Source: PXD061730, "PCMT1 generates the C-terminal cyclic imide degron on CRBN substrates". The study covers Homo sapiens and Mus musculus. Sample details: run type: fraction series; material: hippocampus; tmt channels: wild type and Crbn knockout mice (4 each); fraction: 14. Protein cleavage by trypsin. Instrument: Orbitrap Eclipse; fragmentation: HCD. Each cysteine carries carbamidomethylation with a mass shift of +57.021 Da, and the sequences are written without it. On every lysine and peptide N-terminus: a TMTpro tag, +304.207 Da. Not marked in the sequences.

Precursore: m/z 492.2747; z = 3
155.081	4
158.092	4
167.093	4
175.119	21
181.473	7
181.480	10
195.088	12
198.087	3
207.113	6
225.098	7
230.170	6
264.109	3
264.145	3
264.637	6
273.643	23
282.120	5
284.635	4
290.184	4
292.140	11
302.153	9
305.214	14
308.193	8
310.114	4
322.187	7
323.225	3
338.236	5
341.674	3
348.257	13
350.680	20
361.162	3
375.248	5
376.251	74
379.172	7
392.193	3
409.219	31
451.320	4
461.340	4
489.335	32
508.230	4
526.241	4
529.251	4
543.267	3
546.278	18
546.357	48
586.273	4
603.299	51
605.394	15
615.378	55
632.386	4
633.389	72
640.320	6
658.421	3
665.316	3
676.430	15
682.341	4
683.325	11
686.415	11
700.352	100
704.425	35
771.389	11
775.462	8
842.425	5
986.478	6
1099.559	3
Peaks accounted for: [(175.119, "y1 +R"), (322.187, "y2 +F"), (409.219, "y3 +S"), (546.278, "y4 +H"), (273.643, "y4++"), (603.299, "y5 +G"), (302.153, "y5++"), (700.352, "y6 +P"), (350.680, "y6++"), (771.389, "y7 +A"), (842.425, "y8 +A"), (986.478, "y10 +GS"), (1099.559, "y11 +I"), (376.251, "b1 +A"), (489.335, "b2 +I"), (546.357, "b3 +G"), (633.389, "b4 +S"), (704.425, "b5 +A"), (775.462, "b6 +A"), (158.092, "y1-NH3"), (392.193, "y3-NH3"), (529.251, "y4-NH3"), (264.637, "y4-H2O++"), (586.273, "y5-NH3"), (682.341, "y6-H2O"), (683.325, "y6-NH3"), (341.674, "y6-H2O++"), (615.378, "b4-H2O"), (686.415, "b5-H2O"), (348.257, "a1"), (461.340, "a2"), (605.394, "a4"), (676.430, "a5"), (155.081, "internal PG"), (167.093, "internal GH-CO"), (195.088, "internal GH"), (225.098, "internal HS"), (264.109, "internal GHS-H2O"), (282.120, "internal GHS"), (292.140, "internal PGH"), (379.172, "internal PGHS"), (526.241, "internal PGHSF"), (305.214, "cleaved tag")]
Best candidate: AIGSAAPGHSFR (confident)
Modified residues: only the fixed ones
Calculated monoisotopic mass: 1473.8013 Da
Share of listed intensity explained: 89%
Bond coverage: 11 of 11
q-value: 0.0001
Protein: Diacylglycerol kinase theta (Dgkq, Q6P5E8)
Protein positions: 47-58
Observed mass: 1473.802 Da